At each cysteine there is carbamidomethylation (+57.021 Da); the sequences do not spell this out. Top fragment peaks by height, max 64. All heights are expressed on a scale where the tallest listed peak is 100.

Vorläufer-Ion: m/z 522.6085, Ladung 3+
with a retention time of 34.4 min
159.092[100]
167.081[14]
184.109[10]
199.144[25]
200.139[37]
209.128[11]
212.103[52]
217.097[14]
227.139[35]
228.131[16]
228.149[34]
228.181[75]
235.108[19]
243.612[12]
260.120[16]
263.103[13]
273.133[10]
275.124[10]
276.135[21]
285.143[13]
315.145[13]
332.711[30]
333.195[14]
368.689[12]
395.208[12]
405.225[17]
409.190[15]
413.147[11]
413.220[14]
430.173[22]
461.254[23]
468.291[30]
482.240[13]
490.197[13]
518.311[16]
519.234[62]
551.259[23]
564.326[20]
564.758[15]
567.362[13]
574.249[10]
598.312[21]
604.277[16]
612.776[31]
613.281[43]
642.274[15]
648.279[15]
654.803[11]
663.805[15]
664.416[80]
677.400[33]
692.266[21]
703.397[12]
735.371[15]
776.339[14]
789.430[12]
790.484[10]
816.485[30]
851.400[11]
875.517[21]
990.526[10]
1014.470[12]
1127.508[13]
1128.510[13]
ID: EHLLALLQEPSCR
Certainty: good, 90%
Formula: C67H112N20O21S
Theoretical neutral mass: 1564.8032 Da
Precursor error: +0.3 ppm
Intensity explained: 11%
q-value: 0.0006
From protein: Prominin 2 (PROM2, F6U065)
Protein's organism: Equus caballus
Neutral mass: 1564.804 Da
Order not shown by the fragments: E1-L6, P10-R13
Marked peaks: 519.234: y4 | 677.400: b6 | 260.120: y4++ | 648.279: y5 | 776.339: y6 | 790.484: b7

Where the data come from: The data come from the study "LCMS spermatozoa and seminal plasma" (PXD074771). Organism of origin: Equus caballus. The sample: material: seminal plasma. Digestion protease: trypsin. Acquired on Q Exactive HF with HCD.